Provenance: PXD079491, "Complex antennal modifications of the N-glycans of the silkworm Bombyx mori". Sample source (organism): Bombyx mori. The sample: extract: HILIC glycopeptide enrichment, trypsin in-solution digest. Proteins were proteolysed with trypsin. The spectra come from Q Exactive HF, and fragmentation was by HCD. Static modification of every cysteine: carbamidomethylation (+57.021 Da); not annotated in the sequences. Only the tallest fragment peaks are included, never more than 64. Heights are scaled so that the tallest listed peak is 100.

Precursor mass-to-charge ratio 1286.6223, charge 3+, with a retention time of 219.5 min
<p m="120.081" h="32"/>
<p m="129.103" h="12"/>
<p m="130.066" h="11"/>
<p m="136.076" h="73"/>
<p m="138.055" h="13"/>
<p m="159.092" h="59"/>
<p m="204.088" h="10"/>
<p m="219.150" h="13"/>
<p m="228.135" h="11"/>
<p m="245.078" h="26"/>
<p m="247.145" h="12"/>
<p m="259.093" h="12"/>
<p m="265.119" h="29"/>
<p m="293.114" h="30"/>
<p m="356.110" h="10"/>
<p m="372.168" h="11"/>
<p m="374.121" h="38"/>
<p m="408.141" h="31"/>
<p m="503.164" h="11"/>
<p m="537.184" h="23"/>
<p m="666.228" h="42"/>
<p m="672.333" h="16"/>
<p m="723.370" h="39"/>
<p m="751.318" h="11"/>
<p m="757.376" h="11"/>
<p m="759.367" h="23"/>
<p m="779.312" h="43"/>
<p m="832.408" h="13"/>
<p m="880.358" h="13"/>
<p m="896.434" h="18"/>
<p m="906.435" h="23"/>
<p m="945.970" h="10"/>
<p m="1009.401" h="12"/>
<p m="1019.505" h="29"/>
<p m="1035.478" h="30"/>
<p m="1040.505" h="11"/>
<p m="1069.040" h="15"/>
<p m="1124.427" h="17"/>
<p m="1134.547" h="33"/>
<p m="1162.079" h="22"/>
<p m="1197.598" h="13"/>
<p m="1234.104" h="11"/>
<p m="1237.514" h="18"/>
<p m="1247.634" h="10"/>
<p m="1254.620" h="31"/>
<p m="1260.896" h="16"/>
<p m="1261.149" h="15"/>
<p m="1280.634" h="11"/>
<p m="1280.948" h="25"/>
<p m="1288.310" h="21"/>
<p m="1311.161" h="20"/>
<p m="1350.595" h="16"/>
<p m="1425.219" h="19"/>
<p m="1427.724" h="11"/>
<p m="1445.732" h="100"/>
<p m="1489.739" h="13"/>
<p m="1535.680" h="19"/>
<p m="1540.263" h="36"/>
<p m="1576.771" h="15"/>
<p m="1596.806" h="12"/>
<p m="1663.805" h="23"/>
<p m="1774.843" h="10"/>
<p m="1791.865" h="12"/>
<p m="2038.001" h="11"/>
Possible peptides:
- YEDEEITEDLLNAWVFVQSMPTIVEFSHETASK [very strong, 99%]
Elemental formula: C173H257N39O59S
Calculated monoisotopic mass: 3856.8030 Da
Share of listed intensity explained: 91%
Bond coverage: 25 of 32
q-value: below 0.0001
Source protein: Protein disulfide-isomerase (PDI, Q9GPH2)
Position in protein: 213-245
Organism: Bombyx mori
Neutral mass: 3856.845 Da
Peaks accounted for:
672.333: y6+
759.367: y7+ +S
906.435: y8+ +F
1035.478: y9+ +E
1134.547: y10+ +V
1247.634: y11+ +I
1445.732: y13+ +PT
723.370: y13++
1576.771: y14+ +M
1663.805: y15+ +S
832.408: y15++
1791.865: y16+ +Q
896.434: y16++
945.970: y17++ +V
2038.001: y18+ +F
1019.505: y18++
1069.040: y19++ +V
1162.079: y20++ +W
1197.598: y21++ +A
1254.620: y22++ +N
1311.161: y23++ +L
1425.219: y25++ +DL
1489.739: y26++ +E
1540.263: y27++ +T
1596.806: y28++ +I
293.114: b2+ +YE
408.141: b3+ +D
537.184: b4+ +E
666.228: b5+ +E
779.312: b6+ +I
880.358: b7+ +T
1009.401: b8+ +E
1124.427: b9+ +D
1237.514: b10+ +L
1350.595: b11+ +L
1535.680: b13+ +NA
129.103: y1-H2O+
1427.724: y13-H2O+
1774.843: y16-NH3+
265.119: a2+
751.318: a6+
1280.948: precursor-NH3+++
219.150: int VF-CO
228.135: int LN
245.078: int ED
247.145: int VF
259.093: int EE
356.110: int EDE-H2O
372.168: int NAW
374.121: int EDE
503.164: int EDEE
120.081: F immonium
136.076: Y immonium
159.092: W immonium